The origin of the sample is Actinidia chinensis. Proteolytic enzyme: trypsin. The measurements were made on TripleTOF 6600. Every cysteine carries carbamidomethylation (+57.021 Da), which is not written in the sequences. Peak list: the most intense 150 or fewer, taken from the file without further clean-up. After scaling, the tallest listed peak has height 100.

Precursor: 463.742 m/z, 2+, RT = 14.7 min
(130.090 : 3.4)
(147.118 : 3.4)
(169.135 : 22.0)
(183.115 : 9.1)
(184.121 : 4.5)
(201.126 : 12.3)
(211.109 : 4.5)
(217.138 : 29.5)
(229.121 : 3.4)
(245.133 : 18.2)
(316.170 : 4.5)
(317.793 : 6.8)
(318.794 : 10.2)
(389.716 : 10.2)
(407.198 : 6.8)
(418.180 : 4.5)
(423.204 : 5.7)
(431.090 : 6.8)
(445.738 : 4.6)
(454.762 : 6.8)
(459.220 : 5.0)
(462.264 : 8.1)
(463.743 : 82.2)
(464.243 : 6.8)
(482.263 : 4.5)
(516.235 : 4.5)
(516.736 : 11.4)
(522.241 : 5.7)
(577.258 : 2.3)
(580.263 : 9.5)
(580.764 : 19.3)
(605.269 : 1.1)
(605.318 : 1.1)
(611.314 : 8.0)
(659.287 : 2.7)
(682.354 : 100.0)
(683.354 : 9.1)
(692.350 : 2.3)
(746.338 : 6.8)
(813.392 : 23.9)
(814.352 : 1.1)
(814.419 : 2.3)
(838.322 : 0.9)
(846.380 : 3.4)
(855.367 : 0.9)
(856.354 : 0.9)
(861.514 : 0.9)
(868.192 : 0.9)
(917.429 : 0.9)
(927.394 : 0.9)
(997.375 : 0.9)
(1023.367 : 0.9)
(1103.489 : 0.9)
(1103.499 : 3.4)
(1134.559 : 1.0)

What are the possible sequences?
LMAETPHK (0.99)

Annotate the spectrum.
- 217.138: a2
- 245.133: b2
- 316.170: b3
- 407.198: y7++
- 463.743: parent++
- 464.243: parent++ iso1
- 482.263: y4
- 611.314: y5
- 682.354: y6
- 683.354: y6 iso1
- 813.392: y7

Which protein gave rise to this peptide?
UDP-glucuronate decarboxylase (CEY00_Acc25986, A0A2R6PQC6), residues 36 to 43; it is shared, with other genes numbering 3.

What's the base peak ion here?
For m/z 682.354, the assignment is y6: the last 6 residues (AETPHK), charge 1+.

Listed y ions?
y4, y5, y6 and y7.

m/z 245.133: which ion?
m/z 245.133 is assigned as b2, that is, the first 2 residues (LM), charge 1+.